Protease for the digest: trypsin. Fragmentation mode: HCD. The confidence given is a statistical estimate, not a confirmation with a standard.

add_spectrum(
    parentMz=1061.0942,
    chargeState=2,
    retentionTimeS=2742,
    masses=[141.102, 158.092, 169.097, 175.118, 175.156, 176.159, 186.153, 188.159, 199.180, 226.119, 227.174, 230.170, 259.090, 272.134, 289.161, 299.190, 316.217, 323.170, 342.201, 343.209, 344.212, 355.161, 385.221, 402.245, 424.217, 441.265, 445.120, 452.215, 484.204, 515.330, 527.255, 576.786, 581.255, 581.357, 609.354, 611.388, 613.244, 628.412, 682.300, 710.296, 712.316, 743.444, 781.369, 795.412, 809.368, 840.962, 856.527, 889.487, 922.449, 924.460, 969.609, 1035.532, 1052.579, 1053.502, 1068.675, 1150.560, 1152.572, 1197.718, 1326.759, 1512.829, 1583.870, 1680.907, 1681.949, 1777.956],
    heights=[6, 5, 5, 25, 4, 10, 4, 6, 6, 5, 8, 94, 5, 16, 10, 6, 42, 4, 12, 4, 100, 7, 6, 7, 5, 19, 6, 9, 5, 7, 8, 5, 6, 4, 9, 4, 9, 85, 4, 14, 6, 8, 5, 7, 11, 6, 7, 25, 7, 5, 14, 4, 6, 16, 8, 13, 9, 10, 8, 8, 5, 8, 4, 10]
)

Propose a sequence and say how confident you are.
{"(+229.16)-NPPAGEEEVLLDLLINR": 0.99}

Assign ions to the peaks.
internal PA-CO at 141.102, y1-NH3 at 158.092, internal PA at 169.097, y1 at 175.118, internal LL-CO at 199.180, internal PAG at 226.119, internal LL at 227.174, tag ion at 230.170, internal EE at 259.090, y2-NH3 at 272.134, y2 at 289.161, a1 at 316.217, internal PPAG at 323.170, internal EVL at 342.201, b1 at 344.212, internal PAGE at 355.161, y3-NH3 at 385.221, y3 at 402.245, b2 at 441.265, internal PPAGE at 452.215, internal PAGEE at 484.204, y4 at 515.330, internal PPAGEE at 581.255, a4 at 581.357, b4 at 609.354, y5-NH3 at 611.388, internal PAGEEE at 613.244, y5 at 628.412, y6 at 743.444, b6 at 795.412, y15++ at 840.962, y7 at 856.527, y16++ at 889.487, b7 at 924.460, y8 at 969.609, prec-NH3++ at 1052.579, b8 at 1053.502, y9 at 1068.675, b9 at 1152.572, y10 at 1197.718, y11 at 1326.759, y13 at 1512.829, y14 at 1583.870, y15 at 1680.907, y16 at 1777.956